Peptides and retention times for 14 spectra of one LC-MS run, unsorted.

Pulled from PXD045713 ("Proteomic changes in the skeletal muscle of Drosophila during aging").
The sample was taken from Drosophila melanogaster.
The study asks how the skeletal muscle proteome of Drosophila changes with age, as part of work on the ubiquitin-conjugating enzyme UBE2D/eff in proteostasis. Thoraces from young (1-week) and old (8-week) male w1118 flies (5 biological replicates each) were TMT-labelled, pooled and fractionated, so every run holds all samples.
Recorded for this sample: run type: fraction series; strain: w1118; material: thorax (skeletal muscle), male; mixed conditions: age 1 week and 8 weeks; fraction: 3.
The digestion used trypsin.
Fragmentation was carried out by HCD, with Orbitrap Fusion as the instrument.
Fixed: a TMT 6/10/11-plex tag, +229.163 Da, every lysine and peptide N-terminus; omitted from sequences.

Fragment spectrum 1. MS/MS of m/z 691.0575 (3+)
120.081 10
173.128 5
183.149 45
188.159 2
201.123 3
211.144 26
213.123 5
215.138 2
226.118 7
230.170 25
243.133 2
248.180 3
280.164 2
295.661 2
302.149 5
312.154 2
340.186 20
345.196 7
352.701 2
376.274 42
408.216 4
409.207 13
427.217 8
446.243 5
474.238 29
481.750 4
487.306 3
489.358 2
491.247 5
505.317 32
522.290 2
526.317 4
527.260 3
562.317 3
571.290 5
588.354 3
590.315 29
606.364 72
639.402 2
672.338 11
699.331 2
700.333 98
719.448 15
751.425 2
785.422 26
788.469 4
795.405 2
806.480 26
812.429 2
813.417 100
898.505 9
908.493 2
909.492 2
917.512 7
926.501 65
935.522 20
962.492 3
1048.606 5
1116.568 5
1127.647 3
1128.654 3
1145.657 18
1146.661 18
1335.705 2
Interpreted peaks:
173.13  int SL-CO
183.15  int IP-CO
201.12  int SL
211.14  int IP
215.14  int LT
230.17  whole tag
243.13  int EI
340.19  int PEI
345.20  b1
376.27  y1
427.22  int PIES
446.24  a2
474.24  b2
487.31  y2-H2O
505.32  y2
571.29  b3
588.35  y3-H2O
606.36  y3
672.34  a4
700.33  b4
719.45  y4
785.42  a5
788.47  y5-H2O
795.41  b5-H2O
806.48  y5
813.42  b5
898.51  a6
908.49  b6-H2O
909.49  b6-H2O iso1
917.51  y6-H2O
926.50  b6
935.52  y6
1048.61  y7
1127.65  y8-H2O
1128.65  y8-H2O iso1
1145.66  y8
1146.66  y8 iso1
Suggested sequence: DEPEIIPIESLTEK
Estimated probability: 99%
Eluted at 111.8 min

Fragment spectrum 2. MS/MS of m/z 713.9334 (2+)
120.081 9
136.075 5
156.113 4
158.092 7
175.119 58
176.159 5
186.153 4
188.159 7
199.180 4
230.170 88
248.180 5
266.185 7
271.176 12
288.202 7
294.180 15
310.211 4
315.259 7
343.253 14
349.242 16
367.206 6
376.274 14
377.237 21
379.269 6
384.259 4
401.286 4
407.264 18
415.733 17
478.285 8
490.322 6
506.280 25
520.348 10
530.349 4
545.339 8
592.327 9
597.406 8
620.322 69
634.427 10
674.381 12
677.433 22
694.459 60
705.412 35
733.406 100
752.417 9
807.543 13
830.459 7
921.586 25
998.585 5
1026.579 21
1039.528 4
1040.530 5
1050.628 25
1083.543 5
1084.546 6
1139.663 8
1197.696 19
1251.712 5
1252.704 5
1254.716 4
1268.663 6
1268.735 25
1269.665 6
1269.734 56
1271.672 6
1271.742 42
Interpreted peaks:
120.08  F immonium
158.09  y1-NH3
175.12  y1
230.17  whole tag
271.18  y2-NH3
288.20  y2
294.18  int PPV
310.21  int PVI
349.24  a1
377.24  b1
384.26  y3-NH3
401.29  y3
407.26  int LPPV
478.29  a2
506.28  b2
520.35  int PPVII
592.33  a3
597.41  y5
620.32  b3
677.43  y6-NH3
694.46  y6
705.41  a4
733.41  b4
807.54  y7
830.46  b5
921.59  y8
998.59  a7
1026.58  b7
1050.63  y9
1139.66  b8
Suggested sequence: FENLPPVIIR
Estimated probability: 99%
Eluted at 103.8 min

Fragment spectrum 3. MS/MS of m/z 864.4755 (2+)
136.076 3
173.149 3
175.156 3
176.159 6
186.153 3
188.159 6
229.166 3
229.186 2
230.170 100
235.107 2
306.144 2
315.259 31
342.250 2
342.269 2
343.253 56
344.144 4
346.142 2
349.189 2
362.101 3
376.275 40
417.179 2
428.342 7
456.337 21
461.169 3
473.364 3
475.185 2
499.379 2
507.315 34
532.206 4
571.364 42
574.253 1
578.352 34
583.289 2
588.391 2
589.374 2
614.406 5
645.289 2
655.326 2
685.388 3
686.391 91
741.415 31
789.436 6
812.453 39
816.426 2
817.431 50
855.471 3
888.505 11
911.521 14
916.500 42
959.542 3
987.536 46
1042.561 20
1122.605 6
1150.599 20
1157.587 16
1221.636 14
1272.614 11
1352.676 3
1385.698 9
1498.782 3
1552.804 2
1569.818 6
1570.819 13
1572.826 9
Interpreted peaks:
136.08  Y immonium
230.17  whole tag
235.11  int AY
306.14  int AYA
315.26  a1
343.25  b1
344.14  int IDD
346.14  int DMV
362.10  int DDM
376.28  y1
417.18  int DMVA
428.34  a2
456.34  b2
461.17  int DDMV
475.19  int IDDM
507.32  y2
571.36  b3
578.35  y3
686.39  b4
741.42  y4
789.44  a5
812.45  y5
817.43  b5
855.47  precursor-H2O++
888.51  a6
911.52  y6
916.50  b6
959.54  a7
987.54  b7
1042.56  y7
1122.61  a8
1150.60  b8
1157.59  y8
1221.64  b9
1272.61  y9
1352.68  b10
1385.70  y10
Suggested sequence: LIDDMVAYAMK
Estimated probability: 99%
Eluted at 125.4 min

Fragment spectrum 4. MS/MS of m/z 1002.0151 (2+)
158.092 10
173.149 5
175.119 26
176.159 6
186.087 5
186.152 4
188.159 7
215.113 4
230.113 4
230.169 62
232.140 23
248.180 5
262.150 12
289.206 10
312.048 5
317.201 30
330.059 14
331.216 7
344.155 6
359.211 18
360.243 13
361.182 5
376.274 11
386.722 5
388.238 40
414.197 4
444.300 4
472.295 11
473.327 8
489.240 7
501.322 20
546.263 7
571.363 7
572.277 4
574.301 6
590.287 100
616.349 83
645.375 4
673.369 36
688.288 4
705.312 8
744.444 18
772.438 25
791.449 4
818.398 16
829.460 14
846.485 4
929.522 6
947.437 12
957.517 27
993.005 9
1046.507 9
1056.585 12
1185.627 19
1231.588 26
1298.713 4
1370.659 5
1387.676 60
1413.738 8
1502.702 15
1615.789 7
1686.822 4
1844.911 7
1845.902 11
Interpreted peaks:
158.09  y1-NH3
175.12  y1
186.09  int GQ
215.11  y2-NH3
230.11  int TQ
230.17  whole tag
232.14  y2
289.21  a1
317.20  b1
344.16  y3-NH3
360.24  a2
361.18  y3
388.24  b2
414.20  int GQVE
473.33  a3
489.24  y4
501.32  b3
572.28  y5-H2O
590.29  y5
616.35  b4
645.38  a5
673.37  b5
688.29  y6-NH3
705.31  y6
744.44  a6
772.44  b6
818.40  y7
829.46  b7
929.52  a8
947.44  y8
957.52  b8
993.01  precursor-H2O++
1046.51  y9
1056.59  b9
1185.63  b10
1231.59  y11
1298.71  b11
1370.66  y13-NH3
1387.68  y13
1413.74  b12
1502.70  y14
1615.79  y15
1686.82  y16
Suggested sequence: SALDGVGQVEIDTQEGR
Estimated probability: 99%
Eluted at 61.3 min

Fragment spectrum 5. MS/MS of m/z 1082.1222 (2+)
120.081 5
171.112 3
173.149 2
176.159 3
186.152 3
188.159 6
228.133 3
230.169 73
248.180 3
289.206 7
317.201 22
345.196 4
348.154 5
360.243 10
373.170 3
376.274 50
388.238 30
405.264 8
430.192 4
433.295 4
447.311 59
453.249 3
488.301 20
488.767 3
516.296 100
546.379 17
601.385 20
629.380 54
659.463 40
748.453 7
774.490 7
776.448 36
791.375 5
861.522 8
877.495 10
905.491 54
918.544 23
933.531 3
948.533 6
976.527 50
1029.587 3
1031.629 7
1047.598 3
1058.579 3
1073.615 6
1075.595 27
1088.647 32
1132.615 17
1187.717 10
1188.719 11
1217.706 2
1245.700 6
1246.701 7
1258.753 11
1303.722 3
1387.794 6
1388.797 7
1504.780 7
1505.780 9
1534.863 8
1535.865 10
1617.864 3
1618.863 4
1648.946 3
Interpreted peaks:
120.08  F immonium
171.11  int AV
228.13  int AVG
230.17  whole tag
289.21  a1
317.20  b1
348.15  int FEA
360.24  a2
373.17  int LGSD
376.27  y1
388.24  b2
447.31  y2
488.30  a3
516.30  b3
546.38  y3
601.39  a4
629.38  b4
659.46  y4
748.45  a5
774.49  y5
776.45  b5
861.52  y6
877.50  a6
905.49  b6
918.54  y7
948.53  a7
976.53  b7
1031.63  y8
1047.60  a8
1073.62  precursor-NH3++
1075.60  b8
1088.65  y9
1132.62  b9
1187.72  y10
1188.72  y10 iso1
1217.71  a10
1245.70  b10
1246.70  b10 iso1
1258.75  y11
1387.79  y12
1388.80  y12 iso1
1504.78  b13
1505.78  b13 iso1
1534.86  y13
1535.87  y13 iso1
1617.86  b14
1618.86  b14 iso1
Suggested sequence: SAQIFEAVGLGSDLVAK
Estimated probability: 99%
Eluted at 124.5 min

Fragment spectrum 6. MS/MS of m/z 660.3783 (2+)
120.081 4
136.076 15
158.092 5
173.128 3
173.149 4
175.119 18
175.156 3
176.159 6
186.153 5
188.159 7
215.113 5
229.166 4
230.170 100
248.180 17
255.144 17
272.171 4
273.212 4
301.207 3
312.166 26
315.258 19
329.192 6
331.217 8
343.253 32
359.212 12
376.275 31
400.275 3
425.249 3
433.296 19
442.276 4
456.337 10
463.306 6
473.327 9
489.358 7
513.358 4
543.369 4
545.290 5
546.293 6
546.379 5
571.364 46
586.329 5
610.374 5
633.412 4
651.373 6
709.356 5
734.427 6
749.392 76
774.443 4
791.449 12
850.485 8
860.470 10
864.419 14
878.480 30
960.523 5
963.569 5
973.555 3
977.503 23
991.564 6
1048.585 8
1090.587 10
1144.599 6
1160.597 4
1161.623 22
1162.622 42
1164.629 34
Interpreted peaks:
136.08  Y immonium
158.09  y1-NH3
175.12  y1
230.17  whole tag
255.14  y2-NH3
272.17  y2
312.17  y3-NH3
315.26  a1
329.19  y3
343.25  b1
425.25  y4-NH3
442.28  y4
456.34  b2
543.37  a3
571.36  b3
586.33  y6
651.37  precursor-H2O++
734.43  b4
749.39  y7
791.45  b5
850.49  a6
860.47  b6-H2O
864.42  y8
878.48  b6
963.57  a7
973.56  b7-H2O
977.50  y9
991.56  b7
1048.59  b8
Suggested sequence: LLDYGSIGPR
Estimated probability: 99%
Eluted at 75.4 min

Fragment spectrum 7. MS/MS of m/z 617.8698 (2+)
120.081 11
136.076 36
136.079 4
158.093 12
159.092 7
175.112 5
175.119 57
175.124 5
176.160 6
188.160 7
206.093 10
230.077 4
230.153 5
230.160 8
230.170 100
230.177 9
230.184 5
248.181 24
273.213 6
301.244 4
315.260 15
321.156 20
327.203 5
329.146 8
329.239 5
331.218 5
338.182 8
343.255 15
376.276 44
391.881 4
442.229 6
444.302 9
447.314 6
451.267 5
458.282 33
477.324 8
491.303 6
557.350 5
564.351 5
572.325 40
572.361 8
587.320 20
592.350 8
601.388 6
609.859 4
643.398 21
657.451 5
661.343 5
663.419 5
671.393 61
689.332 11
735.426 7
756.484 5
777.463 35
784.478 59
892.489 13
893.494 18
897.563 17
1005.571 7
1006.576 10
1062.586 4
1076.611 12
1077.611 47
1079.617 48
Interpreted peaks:
136.08  Y immonium
158.09  y1-NH3
175.12  y1
230.08  int DN
230.17  whole tag
315.26  a1
321.16  y2-NH3
327.20  int NVL
329.15  int DNV
338.18  y2
343.26  b1
442.23  int DNVL
451.27  y3
458.28  b2
564.35  y4
572.33  b3
643.40  a4
663.42  y5
671.39  b4
756.48  a5
777.46  y6
784.48  b5
892.49  y7
897.56  b6
Suggested sequence: LDNVLIYR
Estimated probability: 99%
Eluted at 79.3 min

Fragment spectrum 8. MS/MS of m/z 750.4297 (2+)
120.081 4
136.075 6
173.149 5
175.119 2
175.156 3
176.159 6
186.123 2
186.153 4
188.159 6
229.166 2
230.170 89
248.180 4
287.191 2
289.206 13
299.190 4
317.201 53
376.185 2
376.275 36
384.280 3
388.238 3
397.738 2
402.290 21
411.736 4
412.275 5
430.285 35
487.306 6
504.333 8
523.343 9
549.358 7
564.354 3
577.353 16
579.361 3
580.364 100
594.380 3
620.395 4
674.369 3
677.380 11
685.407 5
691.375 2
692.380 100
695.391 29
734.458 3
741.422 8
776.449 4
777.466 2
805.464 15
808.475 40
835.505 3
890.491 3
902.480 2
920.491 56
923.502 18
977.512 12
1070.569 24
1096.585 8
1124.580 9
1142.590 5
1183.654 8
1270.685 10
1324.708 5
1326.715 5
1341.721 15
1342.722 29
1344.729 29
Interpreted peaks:
120.08  F immonium
230.17  whole tag
289.21  a1
317.20  b1
376.19  int IFD
376.28  y1
402.29  a2
412.28  b2-H2O
430.29  b2
523.34  y2
549.36  a3
577.35  b3
580.36  y3
674.37  b4-H2O
677.38  y4-H2O
692.38  b4
695.39  y4
741.42  precursor-H2O++
777.47  a5
805.46  b5
808.48  y5
902.48  b6-H2O
920.49  b6
923.50  y6
977.51  b7
1070.57  y7
1096.59  a8
1124.58  b8
1183.65  y8
Suggested sequence: SIFDIDGFK
Estimated probability: 99%
Eluted at 110.9 min

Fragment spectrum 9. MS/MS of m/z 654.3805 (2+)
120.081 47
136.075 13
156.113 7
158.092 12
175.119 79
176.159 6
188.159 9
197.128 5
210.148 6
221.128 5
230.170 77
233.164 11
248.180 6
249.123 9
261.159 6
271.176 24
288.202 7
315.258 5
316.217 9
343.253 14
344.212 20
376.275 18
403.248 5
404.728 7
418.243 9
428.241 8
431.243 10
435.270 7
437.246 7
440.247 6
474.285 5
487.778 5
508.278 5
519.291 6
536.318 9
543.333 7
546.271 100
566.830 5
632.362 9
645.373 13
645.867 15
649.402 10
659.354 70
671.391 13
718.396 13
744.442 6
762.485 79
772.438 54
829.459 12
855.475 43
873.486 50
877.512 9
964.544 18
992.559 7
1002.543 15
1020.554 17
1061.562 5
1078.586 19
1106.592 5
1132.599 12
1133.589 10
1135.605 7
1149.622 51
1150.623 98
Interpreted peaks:
120.08  F immonium
158.09  y1-NH3
175.12  y1
221.13  int TF-CO
230.17  whole tag
233.16  int FL-CO
249.12  int TF
261.16  int FL
271.18  y2-NH3
288.20  y2
316.22  a1
344.21  b1
403.25  a2
418.24  y3-NH3
431.24  b2
435.27  y3
519.29  y4-NH3
536.32  y4
546.27  b3
645.37  precursor-H2O++
645.87  precursor-NH3++
649.40  y5
659.35  b4
744.44  a5
762.49  y6
772.44  b5
855.48  b6-H2O
873.49  b6
877.51  y7
964.54  y8
992.56  a7
1002.54  b7-H2O
1020.55  b7
Suggested sequence: NSDLLTFLR
Estimated probability: 99%
Eluted at 99.9 min

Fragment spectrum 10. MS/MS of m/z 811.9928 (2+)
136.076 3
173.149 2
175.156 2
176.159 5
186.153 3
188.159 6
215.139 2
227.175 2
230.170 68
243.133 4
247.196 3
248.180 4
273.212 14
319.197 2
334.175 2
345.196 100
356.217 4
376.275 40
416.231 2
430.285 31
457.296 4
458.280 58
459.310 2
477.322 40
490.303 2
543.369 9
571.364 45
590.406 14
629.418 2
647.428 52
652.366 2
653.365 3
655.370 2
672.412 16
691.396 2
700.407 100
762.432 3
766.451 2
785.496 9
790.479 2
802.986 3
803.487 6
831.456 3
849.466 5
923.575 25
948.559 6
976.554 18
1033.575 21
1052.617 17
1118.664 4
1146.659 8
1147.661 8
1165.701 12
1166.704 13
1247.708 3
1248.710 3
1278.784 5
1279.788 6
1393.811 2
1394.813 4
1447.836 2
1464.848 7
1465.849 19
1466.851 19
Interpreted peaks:
136.08  Y immonium
215.14  int LT
227.18  int IL
230.17  whole tag
243.13  int LE
334.18  int LYG
345.20  b1
356.22  int ILE
376.28  y1
430.29  a2
458.28  b2
459.31  y2-H2O
477.32  y2
543.37  a3
571.36  b3
590.41  y3
629.42  y4-H2O
647.43  y4
672.41  a4
700.41  b4
802.99  precursor-H2O++
803.49  precursor-H2O++ iso1
923.58  y6
948.56  a6
976.55  b6
1033.58  b7
1052.62  y7
1118.66  a8
1146.66  b8
1147.66  b8 iso1
1165.70  y8
1166.70  y8 iso1
1247.71  b9
1248.71  b9 iso1
1278.78  y9
1279.79  y9 iso1
Suggested sequence: DILELYGLTK
Estimated probability: 99%
Eluted at 118.9 min

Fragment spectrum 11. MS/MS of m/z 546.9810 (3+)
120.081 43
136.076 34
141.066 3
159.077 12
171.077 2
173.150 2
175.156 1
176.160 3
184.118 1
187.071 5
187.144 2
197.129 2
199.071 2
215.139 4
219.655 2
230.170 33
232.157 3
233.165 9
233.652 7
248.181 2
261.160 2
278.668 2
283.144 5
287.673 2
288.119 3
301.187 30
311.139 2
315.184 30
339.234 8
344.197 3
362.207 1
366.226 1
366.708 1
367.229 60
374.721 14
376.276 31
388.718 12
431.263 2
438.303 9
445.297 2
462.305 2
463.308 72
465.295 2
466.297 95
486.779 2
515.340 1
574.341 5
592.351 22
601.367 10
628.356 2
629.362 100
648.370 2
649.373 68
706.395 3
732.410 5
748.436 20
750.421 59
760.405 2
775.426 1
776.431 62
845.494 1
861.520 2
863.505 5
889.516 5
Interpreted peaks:
120.08  F immonium
136.08  Y immonium
141.07  int TG-H2O
159.08  int TG
184.12  b1++
187.07  int GE
187.14  int IT-CO
197.13  int IT-H2O
215.14  int IT
230.17  whole tag
232.16  y2++
233.17  int FI-CO
233.65  b2++
261.16  int FI
283.14  int YF-CO
287.67  y3-H2O++
288.12  int TGE
311.14  int YF
315.18  b3++
339.23  a1
344.20  int FIT-H2O
362.21  int FIT
366.71  y5-H2O++
367.23  b1
376.28  y1
388.72  b4++
438.30  a2
445.30  y2-H2O
463.31  y2
466.30  b2
486.78  b6-H2O++
574.34  y3-H2O
592.35  y3
601.37  a3
629.36  b3
649.37  y4
732.41  y5-H2O
748.44  a4
750.42  y5
776.43  b4
845.49  y6-H2O
861.52  a5
863.51  y6
889.52  b5
Suggested sequence: HVYFITGESK
Estimated probability: 99%
Eluted at 54.7 min

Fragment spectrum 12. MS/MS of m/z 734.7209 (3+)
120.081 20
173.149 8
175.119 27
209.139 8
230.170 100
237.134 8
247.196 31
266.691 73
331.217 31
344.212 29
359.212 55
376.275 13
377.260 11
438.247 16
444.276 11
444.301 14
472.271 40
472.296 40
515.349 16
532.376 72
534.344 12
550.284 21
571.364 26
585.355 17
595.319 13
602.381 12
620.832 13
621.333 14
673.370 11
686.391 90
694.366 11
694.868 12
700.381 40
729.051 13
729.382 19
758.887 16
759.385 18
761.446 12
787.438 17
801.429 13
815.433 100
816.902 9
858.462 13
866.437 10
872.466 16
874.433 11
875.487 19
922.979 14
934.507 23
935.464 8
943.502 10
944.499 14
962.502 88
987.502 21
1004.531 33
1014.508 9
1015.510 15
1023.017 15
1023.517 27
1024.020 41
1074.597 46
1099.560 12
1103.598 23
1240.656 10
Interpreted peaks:
120.08  F immonium
175.12  y1
209.14  int HV-CO
230.17  whole tag
237.13  int HV
266.69  y2++
331.22  a1
359.21  b1
438.25  y6++
444.30  a2
472.30  b2
515.35  y2-NH3
532.38  y2
550.28  b7++
571.36  b3
620.83  y9++
621.33  y9++ iso1
686.39  b4
694.37  y10++
694.87  y10++ iso1
729.05  precursor-NH3+++
729.38  precursor-NH3+++ iso1
758.89  y11++
759.39  y11++ iso1
761.45  y5
787.44  a5
815.43  b5
858.46  y6-NH3
875.49  y6
934.51  a6
944.50  b6-H2O
962.50  b6
987.50  y7-NH3
1004.53  y7
1099.56  b7
1103.60  y8
1240.66  y9
Suggested sequence: ELVDEFHVENGGDKR
Estimated probability: 99%
Eluted at 53.0 min

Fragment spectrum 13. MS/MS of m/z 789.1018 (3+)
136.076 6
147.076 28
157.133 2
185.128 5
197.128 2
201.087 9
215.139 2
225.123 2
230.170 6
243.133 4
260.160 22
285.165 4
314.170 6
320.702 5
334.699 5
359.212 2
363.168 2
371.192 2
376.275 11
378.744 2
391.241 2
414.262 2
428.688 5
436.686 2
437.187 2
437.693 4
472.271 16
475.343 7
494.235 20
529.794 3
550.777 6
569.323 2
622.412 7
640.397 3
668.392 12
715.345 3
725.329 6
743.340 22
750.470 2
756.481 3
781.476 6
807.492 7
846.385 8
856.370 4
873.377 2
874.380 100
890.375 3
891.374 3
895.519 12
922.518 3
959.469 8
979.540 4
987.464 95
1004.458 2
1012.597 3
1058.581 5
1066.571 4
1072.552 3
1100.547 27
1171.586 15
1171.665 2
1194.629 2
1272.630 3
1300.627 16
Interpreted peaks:
136.08  Y immonium
230.17  whole tag
376.28  y1
472.27  b3
475.34  y2
569.32  b4
622.41  y3
640.40  a5
668.39  b5
750.47  y4
781.48  b6
807.49  y5
895.52  b7
922.52  y6
979.54  y7
1058.58  b8
1066.57  y8
1171.67  b9
1194.63  y9
Suggested sequence: AGNPVLNYLQSGDGQFVK
Estimated probability: 99%
Eluted at 107.6 min

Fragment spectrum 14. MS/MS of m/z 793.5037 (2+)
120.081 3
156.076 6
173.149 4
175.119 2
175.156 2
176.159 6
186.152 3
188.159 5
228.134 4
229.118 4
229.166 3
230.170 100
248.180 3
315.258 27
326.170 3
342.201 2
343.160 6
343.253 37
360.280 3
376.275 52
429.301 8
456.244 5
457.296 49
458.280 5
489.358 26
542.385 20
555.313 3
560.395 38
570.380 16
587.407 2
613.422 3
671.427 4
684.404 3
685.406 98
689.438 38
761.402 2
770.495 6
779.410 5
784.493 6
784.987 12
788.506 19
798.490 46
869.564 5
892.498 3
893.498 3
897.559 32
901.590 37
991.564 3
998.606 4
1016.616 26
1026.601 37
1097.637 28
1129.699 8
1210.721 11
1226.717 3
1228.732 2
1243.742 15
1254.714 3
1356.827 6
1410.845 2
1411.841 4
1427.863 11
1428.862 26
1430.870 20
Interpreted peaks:
228.13  int NI
229.12  int ID
230.17  whole tag
315.26  a1
342.20  int IDL
343.16  int NID
343.25  b1
376.28  y1
429.30  a2
456.24  int NIDL
457.30  b2
489.36  y2
542.39  a3
560.40  y3
570.38  b3
671.43  y4-H2O
685.41  b4
689.44  y4
770.50  y5-H2O
784.49  precursor-H2O++
784.99  precursor-NH3++
788.51  y5
798.49  b5
869.56  a6
897.56  b6
901.59  y6
998.61  y7-H2O
1016.62  y7
1026.60  b7
1097.64  b8
1129.70  y8
1210.72  b9
1226.72  y9-NH3
1243.74  y9
Suggested sequence: LNIDLVEALK
Estimated probability: 90%
Eluted at 126.3 min